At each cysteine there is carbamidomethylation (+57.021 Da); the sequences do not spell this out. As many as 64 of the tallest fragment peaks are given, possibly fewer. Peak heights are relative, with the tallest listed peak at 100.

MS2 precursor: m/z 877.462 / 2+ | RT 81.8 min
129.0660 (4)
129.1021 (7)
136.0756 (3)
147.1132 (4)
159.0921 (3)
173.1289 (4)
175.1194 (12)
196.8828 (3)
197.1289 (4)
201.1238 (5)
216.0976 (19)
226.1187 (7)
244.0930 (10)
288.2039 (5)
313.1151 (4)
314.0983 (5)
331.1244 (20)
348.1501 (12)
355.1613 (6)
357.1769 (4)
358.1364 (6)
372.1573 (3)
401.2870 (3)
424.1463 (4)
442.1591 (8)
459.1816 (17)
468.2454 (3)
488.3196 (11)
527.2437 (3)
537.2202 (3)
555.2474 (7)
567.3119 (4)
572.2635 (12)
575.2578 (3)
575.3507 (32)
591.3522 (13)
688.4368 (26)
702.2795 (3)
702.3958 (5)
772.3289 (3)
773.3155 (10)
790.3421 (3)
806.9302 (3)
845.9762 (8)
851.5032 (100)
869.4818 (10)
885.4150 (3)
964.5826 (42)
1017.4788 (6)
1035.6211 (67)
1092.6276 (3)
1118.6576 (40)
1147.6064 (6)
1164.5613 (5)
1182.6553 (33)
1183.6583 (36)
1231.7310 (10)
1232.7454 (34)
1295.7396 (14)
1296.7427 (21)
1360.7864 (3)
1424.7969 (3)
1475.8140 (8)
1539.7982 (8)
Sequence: TNDQLM[Oxidation]AIYLSSLIR
Confidence: secure
Other candidates: none in contention
Elemental formula: C76H128N20O25S
Monoisotopic mass: 1752.9080 Da
Backbone bonds with an ion: 13 of 14
Protein match: MPN domain-containing protein (SMACR_02307, A0A8S9A0N4)
Protein positions: 274-288
Protein's organism: Sordaria macrospora
Observed mass: 1752.909 Da
Marked peaks: 136.0756: Y immonium, 173.1289: internal LS-CO, 175.1194: y1, 201.1238: internal LS, 216.0976: b2, 244.0930: internal DQ, 288.2039: y2, 313.1151: b3-H2O, 314.0983: b3-NH3, 331.1244: b3, 357.1769: internal DQL, 358.1364: internal NDQ, 401.2870: y3, 442.1591: b4-NH3, 459.1816: b4, 488.3196: y4, 555.2474: b5-NH3, 572.2635: b5, 575.3507: y5, 688.4368: y6, 702.2795: b6-NH3, 772.3289: b7-H2O, 773.3155: b7-NH3, 790.3421: b7, 851.5032: y7, 885.4150: b8-H2O, 964.5826: y8, 1035.6211: y9, 1118.6576: y10-CH4SO, 1182.6553: y10, 1183.6583: y10 iso1, 1295.7396: y11, 1296.7427: y11 iso1

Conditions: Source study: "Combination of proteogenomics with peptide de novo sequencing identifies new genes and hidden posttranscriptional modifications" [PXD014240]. Biological source: Sordaria macrospora. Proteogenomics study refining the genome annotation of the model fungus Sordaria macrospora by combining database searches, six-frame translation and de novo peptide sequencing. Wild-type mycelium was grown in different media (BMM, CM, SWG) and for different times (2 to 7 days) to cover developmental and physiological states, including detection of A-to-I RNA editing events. Sample conditions: strain: R19027 (wild type); genotype: wild type; genome: PRJNA391581; material: mycelium; time: 7 days; medium: BMM liquid medium; method: trypsin digestion, pH 8. The protease here was trypsin.